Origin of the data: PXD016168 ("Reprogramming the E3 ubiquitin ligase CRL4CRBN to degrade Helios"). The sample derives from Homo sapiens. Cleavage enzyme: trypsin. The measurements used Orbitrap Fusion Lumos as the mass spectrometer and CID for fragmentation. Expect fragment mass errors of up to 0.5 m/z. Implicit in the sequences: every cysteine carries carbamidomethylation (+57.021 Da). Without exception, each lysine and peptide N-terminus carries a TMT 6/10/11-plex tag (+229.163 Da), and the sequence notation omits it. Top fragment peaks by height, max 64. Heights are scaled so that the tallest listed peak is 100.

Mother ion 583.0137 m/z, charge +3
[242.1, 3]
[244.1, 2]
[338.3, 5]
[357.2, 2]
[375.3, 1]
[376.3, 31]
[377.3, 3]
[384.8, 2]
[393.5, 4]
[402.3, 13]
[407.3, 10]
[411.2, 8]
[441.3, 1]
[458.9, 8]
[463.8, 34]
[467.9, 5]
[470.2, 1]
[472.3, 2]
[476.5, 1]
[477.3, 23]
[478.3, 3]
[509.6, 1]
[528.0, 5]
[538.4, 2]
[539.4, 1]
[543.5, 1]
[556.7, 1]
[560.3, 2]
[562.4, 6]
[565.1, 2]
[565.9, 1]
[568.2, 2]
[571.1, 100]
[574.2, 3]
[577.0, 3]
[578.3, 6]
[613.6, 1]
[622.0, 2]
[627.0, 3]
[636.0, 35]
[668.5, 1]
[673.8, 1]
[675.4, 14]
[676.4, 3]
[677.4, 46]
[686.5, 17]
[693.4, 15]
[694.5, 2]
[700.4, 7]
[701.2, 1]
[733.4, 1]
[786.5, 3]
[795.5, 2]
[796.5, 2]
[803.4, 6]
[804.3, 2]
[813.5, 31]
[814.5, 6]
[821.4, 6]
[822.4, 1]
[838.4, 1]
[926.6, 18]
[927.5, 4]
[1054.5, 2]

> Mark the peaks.
376.3 = y1; 377.3 = y1 M+1; 402.3 = y5-H2O++; 407.3 = b5++; 411.2 = y5++; 463.8 = b6++; 467.9 = y6++; 472.3 = b2; 477.3 = y2; 478.3 = y2 M+1; 528.0 = b7++; 578.3 = y3; 627.0 = b9-H2O++; 636.0 = b9++; 675.4 = y4-H2O; 677.4 = b10-H2O++; 686.5 = b10++; 693.4 = y4; 694.5 = y4 M+1; 700.4 = b4; 701.2 = b4 M+1; 803.4 = y5-H2O; 804.3 = y5-H2O M+1; 813.5 = b5; 814.5 = b5 M+1; 821.4 = y5; 822.4 = y5 M+1; 926.6 = b6; 927.5 = b6 M+1; 1054.5 = b7

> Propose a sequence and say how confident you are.
1) ELDILLQDTTK (99%)

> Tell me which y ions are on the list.
y1, y2, y3, y4, y5 and y6.